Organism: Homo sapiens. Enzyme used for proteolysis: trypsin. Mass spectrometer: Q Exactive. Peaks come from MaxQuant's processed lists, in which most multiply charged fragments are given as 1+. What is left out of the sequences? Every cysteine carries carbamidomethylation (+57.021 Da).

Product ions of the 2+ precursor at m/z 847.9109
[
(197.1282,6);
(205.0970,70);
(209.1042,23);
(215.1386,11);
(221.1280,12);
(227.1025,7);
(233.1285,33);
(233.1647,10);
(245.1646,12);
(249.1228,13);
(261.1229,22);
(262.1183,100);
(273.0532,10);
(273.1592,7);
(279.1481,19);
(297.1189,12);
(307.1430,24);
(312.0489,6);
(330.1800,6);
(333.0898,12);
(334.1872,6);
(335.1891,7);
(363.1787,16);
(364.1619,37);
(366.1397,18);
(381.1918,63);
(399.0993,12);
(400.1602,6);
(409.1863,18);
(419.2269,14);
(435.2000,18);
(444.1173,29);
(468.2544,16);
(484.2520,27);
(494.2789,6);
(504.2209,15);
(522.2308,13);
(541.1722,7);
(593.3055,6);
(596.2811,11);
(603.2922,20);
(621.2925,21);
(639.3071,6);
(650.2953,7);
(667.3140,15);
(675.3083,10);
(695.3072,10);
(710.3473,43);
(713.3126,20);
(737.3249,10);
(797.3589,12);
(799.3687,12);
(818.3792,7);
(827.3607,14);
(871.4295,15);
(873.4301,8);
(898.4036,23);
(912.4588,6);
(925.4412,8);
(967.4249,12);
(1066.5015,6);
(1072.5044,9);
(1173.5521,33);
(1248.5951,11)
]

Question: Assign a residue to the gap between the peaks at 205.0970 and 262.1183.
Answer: For a gap of 57.0213, the match is glycine (G), with residue mass 57.0215.

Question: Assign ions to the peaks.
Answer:
484.2520 y5
710.3473 y7
925.4412 y9
1072.5044 y10
1173.5521 y11
205.0970 b2
262.1183 b3
409.1863 b4
871.4295 b8
381.1918 a4
364.1619 int(PEH)
419.2269 int(GFIT)
435.2000 int(PEHA)
522.2308 int(PEHAS)

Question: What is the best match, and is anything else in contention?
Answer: GFGFITFTNPEHASVA
Match probability: 99%

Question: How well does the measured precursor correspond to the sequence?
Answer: The calculated m/z comes out at 847.9123, for an error of -1.6 ppm.

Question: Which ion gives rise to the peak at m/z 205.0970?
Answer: m/z 205.0970, ion b2, the first 2 residues (GF), charge 1+.

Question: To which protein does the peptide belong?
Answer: RNA-binding protein 3 (RBM3, P98179), residues 48 to 63.

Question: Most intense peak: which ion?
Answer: The ion b3 gives the peak at m/z 262.1183; it corresponds to the first 3 residues (GFG), charge 1+.